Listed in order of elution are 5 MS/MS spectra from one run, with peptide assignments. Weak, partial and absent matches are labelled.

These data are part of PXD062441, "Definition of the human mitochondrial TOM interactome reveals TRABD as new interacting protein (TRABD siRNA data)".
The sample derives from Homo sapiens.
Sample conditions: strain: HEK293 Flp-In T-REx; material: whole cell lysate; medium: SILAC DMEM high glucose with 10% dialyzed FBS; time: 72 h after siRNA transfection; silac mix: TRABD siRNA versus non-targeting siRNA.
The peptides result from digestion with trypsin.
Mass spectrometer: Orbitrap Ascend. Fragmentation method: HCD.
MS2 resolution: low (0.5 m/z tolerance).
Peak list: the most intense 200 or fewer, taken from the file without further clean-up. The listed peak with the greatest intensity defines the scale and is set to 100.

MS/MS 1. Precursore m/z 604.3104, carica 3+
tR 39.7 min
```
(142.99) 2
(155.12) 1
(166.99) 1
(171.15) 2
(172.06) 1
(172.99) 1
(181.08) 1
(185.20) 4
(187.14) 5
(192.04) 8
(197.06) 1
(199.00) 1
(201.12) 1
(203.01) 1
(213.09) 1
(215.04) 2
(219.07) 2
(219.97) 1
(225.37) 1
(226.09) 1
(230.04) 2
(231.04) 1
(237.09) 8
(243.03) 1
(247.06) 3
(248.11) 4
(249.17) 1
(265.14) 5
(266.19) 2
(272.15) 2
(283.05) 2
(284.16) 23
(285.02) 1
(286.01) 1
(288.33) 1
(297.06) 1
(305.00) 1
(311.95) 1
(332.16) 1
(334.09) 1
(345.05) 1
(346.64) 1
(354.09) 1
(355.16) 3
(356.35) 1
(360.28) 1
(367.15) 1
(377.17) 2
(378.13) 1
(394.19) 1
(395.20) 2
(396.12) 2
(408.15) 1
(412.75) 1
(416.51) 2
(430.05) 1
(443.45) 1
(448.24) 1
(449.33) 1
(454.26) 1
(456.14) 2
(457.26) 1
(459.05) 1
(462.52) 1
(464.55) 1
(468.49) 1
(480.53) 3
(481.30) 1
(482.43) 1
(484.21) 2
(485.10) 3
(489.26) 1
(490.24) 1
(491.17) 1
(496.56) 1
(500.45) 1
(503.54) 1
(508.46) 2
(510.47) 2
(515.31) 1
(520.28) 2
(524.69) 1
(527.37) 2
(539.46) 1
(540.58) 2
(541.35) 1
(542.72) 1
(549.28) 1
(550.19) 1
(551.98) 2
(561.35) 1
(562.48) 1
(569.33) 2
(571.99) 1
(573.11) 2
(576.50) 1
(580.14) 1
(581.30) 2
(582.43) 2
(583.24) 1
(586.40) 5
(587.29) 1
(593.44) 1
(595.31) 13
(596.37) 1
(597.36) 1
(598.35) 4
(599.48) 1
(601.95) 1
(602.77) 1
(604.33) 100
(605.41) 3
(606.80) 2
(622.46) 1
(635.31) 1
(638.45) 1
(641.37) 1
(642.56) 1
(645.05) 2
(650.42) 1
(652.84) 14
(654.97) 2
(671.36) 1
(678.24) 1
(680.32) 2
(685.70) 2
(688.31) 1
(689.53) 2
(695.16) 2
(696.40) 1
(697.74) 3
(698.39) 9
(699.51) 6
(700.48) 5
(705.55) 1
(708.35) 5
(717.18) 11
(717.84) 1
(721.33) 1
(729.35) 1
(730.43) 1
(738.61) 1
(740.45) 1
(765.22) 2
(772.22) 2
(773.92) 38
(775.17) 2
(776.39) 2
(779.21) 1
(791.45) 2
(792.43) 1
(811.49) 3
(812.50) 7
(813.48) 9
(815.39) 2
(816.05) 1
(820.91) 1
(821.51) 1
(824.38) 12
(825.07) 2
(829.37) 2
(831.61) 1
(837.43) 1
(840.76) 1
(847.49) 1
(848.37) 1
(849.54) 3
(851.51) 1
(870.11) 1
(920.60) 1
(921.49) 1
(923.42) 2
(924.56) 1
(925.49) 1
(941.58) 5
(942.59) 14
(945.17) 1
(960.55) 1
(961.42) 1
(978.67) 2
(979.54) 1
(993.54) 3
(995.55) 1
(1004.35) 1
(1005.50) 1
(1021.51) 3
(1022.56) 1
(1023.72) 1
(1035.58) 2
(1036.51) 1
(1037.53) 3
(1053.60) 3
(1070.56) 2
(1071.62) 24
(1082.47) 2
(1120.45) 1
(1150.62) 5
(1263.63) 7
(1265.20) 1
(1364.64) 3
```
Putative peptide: YTLETR[Label:13C(6)15N(4)]PNQEGIDVR[Label:13C(6)15N(4)]
Estimated probability: 98%
Lower-ranked matches: -
Fragment ions:
mz,ion
185.20,y1
237.09,a2
247.06,b2-H2O
265.14,b2
284.16,y2
569.33,y5
598.35,parent-H2O^3
652.84,y11^2
698.39,y6
708.35,y12-H2O^2
717.18,y12^2
773.92,y13^2
824.38,y14^2
1037.53,y9

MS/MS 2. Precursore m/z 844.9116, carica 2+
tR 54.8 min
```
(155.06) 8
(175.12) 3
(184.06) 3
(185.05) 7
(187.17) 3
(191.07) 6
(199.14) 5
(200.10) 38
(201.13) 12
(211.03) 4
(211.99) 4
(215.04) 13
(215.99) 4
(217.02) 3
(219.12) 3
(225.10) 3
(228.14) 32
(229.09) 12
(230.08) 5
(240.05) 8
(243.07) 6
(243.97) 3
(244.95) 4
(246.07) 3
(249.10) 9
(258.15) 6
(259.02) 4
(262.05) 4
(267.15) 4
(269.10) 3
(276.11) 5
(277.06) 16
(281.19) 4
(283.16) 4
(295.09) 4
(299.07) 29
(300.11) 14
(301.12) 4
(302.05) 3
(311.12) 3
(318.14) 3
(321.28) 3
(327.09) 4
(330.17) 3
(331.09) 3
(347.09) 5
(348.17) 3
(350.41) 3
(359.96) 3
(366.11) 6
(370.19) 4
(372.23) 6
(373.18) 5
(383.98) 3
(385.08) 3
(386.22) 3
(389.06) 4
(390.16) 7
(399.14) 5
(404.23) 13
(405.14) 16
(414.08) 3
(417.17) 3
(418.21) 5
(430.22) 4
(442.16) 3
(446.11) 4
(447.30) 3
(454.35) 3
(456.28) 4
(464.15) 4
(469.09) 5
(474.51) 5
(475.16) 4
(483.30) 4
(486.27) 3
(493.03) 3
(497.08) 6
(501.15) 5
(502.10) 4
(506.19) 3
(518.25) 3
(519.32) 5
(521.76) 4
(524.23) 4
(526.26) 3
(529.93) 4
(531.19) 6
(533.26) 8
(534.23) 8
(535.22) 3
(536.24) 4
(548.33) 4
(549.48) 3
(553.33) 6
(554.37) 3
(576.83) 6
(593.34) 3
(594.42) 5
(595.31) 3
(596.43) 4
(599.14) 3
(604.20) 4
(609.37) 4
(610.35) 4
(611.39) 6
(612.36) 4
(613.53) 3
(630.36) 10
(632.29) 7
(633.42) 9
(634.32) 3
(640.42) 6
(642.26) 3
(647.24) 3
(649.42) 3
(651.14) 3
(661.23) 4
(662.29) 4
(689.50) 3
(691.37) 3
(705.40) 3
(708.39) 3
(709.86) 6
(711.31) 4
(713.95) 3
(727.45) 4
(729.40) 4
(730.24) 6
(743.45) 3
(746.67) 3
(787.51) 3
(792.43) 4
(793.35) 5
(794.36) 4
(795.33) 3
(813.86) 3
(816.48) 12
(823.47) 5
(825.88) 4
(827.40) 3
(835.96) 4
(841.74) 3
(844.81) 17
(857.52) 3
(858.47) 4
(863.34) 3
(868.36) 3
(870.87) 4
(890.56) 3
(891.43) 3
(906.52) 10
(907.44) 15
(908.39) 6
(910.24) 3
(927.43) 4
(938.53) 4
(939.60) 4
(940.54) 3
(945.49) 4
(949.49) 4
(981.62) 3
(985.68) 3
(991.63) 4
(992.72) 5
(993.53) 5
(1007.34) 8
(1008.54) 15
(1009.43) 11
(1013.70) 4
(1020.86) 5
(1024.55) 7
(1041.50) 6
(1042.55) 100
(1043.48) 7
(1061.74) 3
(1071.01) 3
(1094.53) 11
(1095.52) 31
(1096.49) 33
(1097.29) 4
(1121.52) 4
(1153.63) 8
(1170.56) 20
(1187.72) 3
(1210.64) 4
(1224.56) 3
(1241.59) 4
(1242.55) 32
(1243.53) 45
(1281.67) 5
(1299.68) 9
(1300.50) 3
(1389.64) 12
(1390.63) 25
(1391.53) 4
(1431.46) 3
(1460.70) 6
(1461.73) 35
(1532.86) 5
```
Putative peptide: EIFEQPESVVNTMR[Label:13C(6)15N(4)]
Estimated probability: 99%
Lower-ranked matches: -
Fragment ions:
mz,ion
185.05,y1
215.04,a2
225.10,b2-H2O
243.07,b2
299.07,y2-NH3
372.23,b3-H2O
390.16,b3
417.17,y3
519.32,b4
531.19,y4
630.36,y5 or b5-NH3
647.24,b5
729.40,y6
816.48,y7
945.49,y8
1024.55,y9-H2O
1041.50,b9-H2O
1042.55,y9
1043.48,y9 M+1
1170.56,y10
1281.67,y11-H2O
1299.68,y11
1300.50,y11 M+1

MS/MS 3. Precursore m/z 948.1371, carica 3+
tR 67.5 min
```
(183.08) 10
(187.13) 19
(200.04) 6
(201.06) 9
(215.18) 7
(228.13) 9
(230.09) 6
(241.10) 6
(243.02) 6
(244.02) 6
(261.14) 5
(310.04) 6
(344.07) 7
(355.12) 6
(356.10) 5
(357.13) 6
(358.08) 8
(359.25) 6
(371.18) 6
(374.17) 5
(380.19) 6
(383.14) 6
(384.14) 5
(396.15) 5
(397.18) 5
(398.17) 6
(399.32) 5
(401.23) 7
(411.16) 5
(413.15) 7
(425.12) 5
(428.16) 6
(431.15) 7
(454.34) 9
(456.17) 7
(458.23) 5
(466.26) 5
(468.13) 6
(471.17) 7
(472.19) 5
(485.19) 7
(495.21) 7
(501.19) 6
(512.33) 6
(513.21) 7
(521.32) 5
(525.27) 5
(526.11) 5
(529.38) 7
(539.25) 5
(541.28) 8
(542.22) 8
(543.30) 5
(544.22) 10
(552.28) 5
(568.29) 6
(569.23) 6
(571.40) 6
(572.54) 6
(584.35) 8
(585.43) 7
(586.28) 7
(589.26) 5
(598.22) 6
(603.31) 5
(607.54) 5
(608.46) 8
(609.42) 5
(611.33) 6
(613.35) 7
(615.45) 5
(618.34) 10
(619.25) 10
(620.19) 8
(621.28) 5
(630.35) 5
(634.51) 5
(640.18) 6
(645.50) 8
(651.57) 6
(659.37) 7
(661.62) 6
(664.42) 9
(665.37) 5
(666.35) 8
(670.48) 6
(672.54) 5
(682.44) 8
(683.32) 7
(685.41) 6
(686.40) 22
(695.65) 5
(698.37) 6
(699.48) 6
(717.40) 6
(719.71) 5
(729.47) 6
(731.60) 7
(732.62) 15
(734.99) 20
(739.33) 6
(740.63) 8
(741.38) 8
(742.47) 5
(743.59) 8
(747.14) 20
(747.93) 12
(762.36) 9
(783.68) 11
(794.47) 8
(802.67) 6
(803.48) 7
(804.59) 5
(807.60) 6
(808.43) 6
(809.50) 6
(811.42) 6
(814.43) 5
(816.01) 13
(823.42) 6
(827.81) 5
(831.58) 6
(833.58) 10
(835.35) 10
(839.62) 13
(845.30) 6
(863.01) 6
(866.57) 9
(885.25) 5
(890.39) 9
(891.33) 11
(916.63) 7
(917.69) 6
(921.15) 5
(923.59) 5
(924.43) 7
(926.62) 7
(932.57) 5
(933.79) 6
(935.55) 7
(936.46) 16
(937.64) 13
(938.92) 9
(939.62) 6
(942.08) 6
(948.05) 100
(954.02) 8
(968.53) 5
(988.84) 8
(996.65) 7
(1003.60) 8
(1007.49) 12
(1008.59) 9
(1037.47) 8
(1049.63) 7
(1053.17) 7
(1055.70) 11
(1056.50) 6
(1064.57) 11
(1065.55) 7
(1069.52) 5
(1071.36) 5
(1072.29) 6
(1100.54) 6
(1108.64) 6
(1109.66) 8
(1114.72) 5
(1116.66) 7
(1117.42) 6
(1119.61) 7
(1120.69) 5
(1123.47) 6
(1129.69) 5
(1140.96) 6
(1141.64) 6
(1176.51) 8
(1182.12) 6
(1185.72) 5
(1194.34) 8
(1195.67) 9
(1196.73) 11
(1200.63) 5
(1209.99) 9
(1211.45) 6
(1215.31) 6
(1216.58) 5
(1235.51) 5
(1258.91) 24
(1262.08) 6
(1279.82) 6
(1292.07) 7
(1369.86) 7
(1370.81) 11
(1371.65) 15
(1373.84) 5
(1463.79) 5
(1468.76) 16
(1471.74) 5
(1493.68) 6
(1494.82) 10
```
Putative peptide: AFTELFQVAC[Carbamidomethyl]AK[Label:13C(6)15N(2)]PPPLGLC[Carbamidomethyl]DYPSSR[Label:13C(6)15N(4)]
Estimated probability: 85%
Lower-ranked matches: -
Fragment ions:
mz,ion
431.15,b4-H2O
456.17,y4
544.22,b5-H2O
619.25,y5
686.40,y12^2
734.99,y13^2
833.58,b15^2
936.46,b8
954.02,y17^2
1003.60,y18^2
1007.49,y8 or b9
1064.57,y9
1065.55,y9 M+1
1194.34,b21^2
1262.08,y22^2
1371.65,y12
1468.76,y13
1471.74,b13

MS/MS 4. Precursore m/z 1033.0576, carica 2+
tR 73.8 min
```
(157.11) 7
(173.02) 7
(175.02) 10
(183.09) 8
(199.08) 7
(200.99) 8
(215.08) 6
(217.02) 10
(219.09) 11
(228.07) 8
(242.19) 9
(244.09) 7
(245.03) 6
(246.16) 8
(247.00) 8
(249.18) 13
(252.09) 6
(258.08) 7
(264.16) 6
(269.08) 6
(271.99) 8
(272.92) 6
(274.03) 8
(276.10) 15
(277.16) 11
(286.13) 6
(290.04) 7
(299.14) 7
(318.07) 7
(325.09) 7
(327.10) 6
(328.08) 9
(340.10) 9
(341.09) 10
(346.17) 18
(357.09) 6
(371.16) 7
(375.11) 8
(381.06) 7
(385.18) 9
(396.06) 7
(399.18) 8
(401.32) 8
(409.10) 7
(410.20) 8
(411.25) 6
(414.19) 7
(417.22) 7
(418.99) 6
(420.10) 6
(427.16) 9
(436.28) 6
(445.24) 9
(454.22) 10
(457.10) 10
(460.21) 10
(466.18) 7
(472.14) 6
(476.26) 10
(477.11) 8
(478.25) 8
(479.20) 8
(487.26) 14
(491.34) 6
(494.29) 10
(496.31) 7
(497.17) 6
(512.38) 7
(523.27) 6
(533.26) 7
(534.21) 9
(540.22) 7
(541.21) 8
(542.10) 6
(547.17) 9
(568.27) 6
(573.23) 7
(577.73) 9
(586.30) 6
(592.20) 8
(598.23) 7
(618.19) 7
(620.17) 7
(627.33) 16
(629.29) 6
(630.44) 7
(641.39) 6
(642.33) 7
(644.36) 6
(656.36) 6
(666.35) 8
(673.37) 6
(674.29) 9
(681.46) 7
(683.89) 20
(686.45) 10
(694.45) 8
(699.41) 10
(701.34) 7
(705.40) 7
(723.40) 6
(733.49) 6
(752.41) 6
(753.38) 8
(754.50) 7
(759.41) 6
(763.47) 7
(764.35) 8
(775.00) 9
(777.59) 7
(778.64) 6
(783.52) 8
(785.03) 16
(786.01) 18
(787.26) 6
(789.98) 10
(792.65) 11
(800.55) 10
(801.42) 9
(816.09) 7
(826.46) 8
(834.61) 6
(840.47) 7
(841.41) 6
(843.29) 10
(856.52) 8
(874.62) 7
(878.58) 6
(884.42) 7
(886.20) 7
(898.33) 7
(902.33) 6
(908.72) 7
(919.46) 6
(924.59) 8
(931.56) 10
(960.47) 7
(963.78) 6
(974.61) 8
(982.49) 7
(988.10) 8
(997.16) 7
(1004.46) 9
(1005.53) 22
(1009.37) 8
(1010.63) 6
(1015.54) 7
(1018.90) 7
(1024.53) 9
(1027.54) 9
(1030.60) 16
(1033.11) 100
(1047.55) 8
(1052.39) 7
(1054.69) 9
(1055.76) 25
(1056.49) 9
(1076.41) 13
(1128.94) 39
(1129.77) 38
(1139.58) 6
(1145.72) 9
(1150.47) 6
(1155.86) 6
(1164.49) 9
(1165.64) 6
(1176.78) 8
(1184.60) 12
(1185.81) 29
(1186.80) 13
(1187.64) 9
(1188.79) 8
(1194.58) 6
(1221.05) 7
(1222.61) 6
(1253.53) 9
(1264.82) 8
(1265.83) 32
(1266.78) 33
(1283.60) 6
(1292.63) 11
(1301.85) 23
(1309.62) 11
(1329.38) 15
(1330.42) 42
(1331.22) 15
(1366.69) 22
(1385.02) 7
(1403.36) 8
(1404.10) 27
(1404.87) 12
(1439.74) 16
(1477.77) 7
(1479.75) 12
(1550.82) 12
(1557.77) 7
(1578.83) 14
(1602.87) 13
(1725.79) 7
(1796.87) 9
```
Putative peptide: MLAEDELR[Label:13C(6)15N(4)]DAVLLVFANK[Label:13C(6)15N(2)]
Estimated probability: 60%
Lower-ranked matches: -
Fragment ions:
mz,ion
217.02,a2
269.08,y2
340.10,y3
417.22,a4
427.16,b4-H2O
445.24,b4
487.26,y4
586.30,y5
627.33,b11^2
683.89,b12^2
699.41,y6
982.49,y9
1253.53,b11
1366.69,b12
1479.75,b13
1578.83,b14
1725.79,b15
1796.87,b16

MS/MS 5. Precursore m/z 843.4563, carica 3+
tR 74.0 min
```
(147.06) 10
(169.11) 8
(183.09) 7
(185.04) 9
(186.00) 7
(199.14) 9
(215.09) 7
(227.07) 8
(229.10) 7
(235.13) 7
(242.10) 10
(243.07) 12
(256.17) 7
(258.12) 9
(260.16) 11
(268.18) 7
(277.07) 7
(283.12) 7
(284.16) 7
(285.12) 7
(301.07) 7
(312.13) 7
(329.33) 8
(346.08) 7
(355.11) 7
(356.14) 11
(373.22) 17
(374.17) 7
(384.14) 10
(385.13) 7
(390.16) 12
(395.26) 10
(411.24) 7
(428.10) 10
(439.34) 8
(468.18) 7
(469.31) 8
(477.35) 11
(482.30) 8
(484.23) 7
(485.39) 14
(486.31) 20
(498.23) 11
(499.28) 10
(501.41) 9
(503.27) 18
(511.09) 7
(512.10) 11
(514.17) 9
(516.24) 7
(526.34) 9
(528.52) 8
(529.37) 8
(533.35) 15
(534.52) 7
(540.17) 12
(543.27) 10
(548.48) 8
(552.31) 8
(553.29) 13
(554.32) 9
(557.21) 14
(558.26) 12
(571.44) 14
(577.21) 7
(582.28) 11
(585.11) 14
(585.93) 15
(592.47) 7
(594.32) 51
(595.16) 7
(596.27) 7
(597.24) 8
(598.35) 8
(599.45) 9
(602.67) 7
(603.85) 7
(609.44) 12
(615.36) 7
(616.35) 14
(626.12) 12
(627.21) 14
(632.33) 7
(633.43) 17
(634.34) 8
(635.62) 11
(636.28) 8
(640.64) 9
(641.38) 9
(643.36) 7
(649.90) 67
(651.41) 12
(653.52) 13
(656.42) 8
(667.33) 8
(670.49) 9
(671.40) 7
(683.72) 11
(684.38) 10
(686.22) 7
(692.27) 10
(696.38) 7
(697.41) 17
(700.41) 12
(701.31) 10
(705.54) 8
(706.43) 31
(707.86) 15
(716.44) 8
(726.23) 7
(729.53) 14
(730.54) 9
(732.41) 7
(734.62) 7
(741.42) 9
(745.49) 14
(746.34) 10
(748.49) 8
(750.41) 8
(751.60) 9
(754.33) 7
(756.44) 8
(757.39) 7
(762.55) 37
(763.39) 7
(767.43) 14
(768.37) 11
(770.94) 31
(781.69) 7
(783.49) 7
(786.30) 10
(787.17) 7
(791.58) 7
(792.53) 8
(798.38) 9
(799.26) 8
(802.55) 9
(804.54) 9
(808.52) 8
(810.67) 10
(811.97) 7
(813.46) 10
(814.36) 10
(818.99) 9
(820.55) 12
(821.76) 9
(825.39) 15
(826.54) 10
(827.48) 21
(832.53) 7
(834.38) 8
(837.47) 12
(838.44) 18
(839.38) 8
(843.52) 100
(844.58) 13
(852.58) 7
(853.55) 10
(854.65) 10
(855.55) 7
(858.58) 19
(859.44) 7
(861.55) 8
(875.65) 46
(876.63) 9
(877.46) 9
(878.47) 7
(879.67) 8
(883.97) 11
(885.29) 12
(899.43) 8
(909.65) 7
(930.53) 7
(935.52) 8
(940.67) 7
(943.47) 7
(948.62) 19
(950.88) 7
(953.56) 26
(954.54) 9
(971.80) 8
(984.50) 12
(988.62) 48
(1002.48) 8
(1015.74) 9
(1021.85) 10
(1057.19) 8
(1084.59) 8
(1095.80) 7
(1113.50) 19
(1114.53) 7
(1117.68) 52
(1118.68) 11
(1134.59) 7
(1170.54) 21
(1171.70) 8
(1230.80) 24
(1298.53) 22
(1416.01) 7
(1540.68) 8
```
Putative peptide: [Carbamidomethyl]-KPLHYAADC[Carbamidomethyl]GQLEILEFLLLK
Estimated probability: 40%
Lower-ranked matches: KPLH[Carbamidomethyl]YAADC[Carbamidomethyl]GQLEILEFLLLK (prob. 25%); K[Carbamidomethyl]PLHYAADC[Carbamidomethyl]GQLEILEFLLLK (prob. 5%)
Localization is not certain.
Fragment ions under the best match:
mz,ion
147.06,y1
260.16,y2
283.12,b2
373.22,y3
486.31,y4
516.24,b4-NH3
533.35,b4
534.52,b4 M+1
585.93,b10^2
616.35,y10^2 or y5-NH3
633.43,y5
634.34,y5 M+1
649.90,b11^2
696.38,b5
706.43,b12^2
745.49,y6-NH3
750.41,b6-NH3
762.55,y6
763.39,y6 M+1
767.43,b6
770.94,b13^2
827.48,b14^2
838.44,b7
839.38,b7 M+1
858.58,y7-NH3
859.44,y7-NH3 M+1
875.65,y7
876.63,y7 M+1
883.97,b15^2
948.62,b16^2
953.56,b8
954.54,b8 M+1
988.62,y8
1113.50,b9
1114.53,b9 M+1
1117.68,y9
1118.68,y9 M+1
1170.54,b10
1171.70,b10 M+1
1230.80,y10
1298.53,b11
1540.68,b13